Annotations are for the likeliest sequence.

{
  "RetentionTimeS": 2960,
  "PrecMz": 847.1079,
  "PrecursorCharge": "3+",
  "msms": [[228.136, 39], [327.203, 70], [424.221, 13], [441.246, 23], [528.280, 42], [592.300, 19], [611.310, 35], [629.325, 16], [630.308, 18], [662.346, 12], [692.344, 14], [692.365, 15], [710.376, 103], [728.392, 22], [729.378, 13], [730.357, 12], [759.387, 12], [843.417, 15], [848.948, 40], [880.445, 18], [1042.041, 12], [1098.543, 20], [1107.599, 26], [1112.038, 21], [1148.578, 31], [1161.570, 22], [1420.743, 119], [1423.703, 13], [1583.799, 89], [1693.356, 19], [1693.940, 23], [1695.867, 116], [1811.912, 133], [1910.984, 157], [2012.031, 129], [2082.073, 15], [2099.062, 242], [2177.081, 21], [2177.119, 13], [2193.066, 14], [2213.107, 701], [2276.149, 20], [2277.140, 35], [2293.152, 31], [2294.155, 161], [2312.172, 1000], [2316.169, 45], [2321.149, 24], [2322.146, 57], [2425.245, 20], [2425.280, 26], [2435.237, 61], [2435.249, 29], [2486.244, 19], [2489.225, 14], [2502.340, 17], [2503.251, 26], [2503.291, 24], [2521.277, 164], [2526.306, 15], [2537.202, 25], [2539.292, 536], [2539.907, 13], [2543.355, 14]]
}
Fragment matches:
m/z 880.445: y8
m/z 1107.599: y10 +VK
m/z 662.346: y12^2+ +SQ(+0.98)
m/z 1420.743: y13 +P
m/z 1583.799: y14 +Y
m/z 848.948: y15^2+ +I
m/z 1811.912: y16 +D
m/z 1910.984: y17 +V
m/z 2012.031: y18 +T
m/z 2099.062: y19 +S
m/z 2213.107: y20 +N
m/z 2312.172: y21 +V
m/z 2425.245: y22 +I
m/z 228.136: b2 +NI
m/z 327.203: b3 +V
m/z 441.246: b4 +N
m/z 528.280: b5 +S
m/z 629.325: b6 +T
m/z 728.392: b7 +V
m/z 843.417: b8 +D
m/z 1098.543: y20-17^2+
m/z 2294.155: y21-18
m/z 424.221: b4-17
m/z 611.310: b6-18
m/z 2539.292: prec
Peptide call: NIVNSTVDIYPSQ(+0.98)VKDVMTISSK (95%)
Mods: deamidation on Q13
Theoretical neutral mass: 2538.2887 Da
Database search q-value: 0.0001
Protein match: T9SS C-terminal target domain-containing protein (D1632_17680, A0A3M7L6A9)
Residues: 202-224
Organism: Chryseobacterium nematophagum
Precursor neutral mass: 2538.302 Da

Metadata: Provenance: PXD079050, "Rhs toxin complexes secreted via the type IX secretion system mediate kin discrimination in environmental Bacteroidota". Species: Chryseobacterium nematophagum. The sample: material: culture supernatant (secreted proteins); genotype: wild type; time: overnight culture; extract: TCA precipitation. Proteins were subjected to digestion with trypsin. Measured on timsTOF HT.